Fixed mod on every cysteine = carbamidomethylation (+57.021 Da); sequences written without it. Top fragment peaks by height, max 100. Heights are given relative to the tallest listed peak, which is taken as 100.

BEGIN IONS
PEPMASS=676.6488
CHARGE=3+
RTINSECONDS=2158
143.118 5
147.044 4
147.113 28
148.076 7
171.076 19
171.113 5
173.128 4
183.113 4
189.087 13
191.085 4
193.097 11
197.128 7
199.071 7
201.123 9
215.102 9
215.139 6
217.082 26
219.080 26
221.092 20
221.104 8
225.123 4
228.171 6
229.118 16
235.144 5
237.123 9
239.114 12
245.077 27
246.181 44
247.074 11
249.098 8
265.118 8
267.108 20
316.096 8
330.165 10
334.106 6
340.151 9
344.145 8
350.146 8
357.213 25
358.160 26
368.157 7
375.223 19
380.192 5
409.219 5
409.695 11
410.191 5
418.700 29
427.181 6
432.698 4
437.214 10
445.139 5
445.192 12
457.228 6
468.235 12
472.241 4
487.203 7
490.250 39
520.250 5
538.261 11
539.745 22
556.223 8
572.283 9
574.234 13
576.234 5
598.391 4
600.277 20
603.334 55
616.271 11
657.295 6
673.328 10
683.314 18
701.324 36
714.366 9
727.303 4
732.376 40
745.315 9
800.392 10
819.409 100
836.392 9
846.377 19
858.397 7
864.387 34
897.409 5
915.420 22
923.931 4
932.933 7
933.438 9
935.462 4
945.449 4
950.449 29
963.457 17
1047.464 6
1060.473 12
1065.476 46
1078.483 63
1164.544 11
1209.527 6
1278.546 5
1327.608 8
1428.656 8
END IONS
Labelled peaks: 143.118 -> int GI-CO, 147.113 -> y_1, 171.113 -> int GI, 189.087 -> int SE-CO, 191.085 -> int MS-CO, 193.097 -> a_2, 199.071 -> int SE-H2O, 201.123 -> int LD-CO, 215.102 -> int VD, 217.082 -> int SE, 219.080 -> int MS, 221.092 -> b_2, 221.104 -> int HT-H2O, 228.171 -> y_2-H2O, 229.118 -> int LD, 237.123 -> int TY-CO, 239.114 -> int HT, 245.077 -> int DE, 246.181 -> y_2, 247.074 -> int DM, 249.098 -> int EH-H2O, 265.118 -> int TY, 267.108 -> int EH, 316.096 -> int DMS-H2O, 330.165 -> int SEL, 334.106 -> int DMS, 340.151 -> int ELD-H2O, 344.145 -> int DEV, 350.146 -> int EHT-H2O, 357.213 -> y_3-H2O, 358.160 -> int ELD, 368.157 -> int EHT, 375.223 -> y_3, 380.192 -> int IEH, 432.698 -> b_7++, 437.214 -> int GIEH, 445.192 -> int SELD, 457.228 -> int LDEV, 472.241 -> y_4-H2O, 487.203 -> int ELDE, 490.250 -> y_4, 539.745 -> b_9++, 572.283 -> a_5, 600.277 -> b_5, 603.334 -> y_5, 673.328 -> a_6, 683.314 -> b_6-H2O, 701.324 -> b_6, 714.366 -> y_6-H2O, 732.376 -> y_6, 819.409 -> y_7, 836.392 -> a_7, 846.377 -> b_7-H2O, 864.387 -> b_7, 923.931 -> y_16-H2O++, 932.933 -> y_16++, 933.438 -> y_16++ iso1, 935.462 -> a_8, 945.449 -> b_8-H2O, 950.449 -> y_8, 963.457 -> b_8, 1047.464 -> y_9-H2O, 1060.473 -> b_9-H2O, 1065.476 -> y_9, 1078.483 -> b_9, 1164.544 -> y_10, 1209.527 -> b_10, 1278.546 -> b_11-H2O, 1327.608 -> y_11, 1428.656 -> y_12
Peptide: YGIEHTYVDMSELDEVK, 0.99
Modifications: none
Formula: C89H134N20O32S
Monoisotopic mass: 2026.9194 Da
Mass error: +2.6 ppm
Matched intensity: 82%
Bond coverage: 14 of 16
Protein match: Cys/Met metabolism PLP-dependent enzyme (mccB, C7GD73)
Protein positions: 127-143
Protein's organism: Roseburia intestinalis
Neutral mass: 2026.925 Da
Order not fixed by the main ion series: I3-H5

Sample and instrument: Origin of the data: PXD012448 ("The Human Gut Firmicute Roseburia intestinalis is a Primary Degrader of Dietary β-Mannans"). Organism(s): Roseburia intestinalis L1-82. Recorded for this sample: strain: L1-82; genome: PRJNA30005; medium: YCFA with 0.5% glucose; time: mid-exponential phase. Digestion: trypsin. MS2 spectra: HCD, acquired on Q Exactive.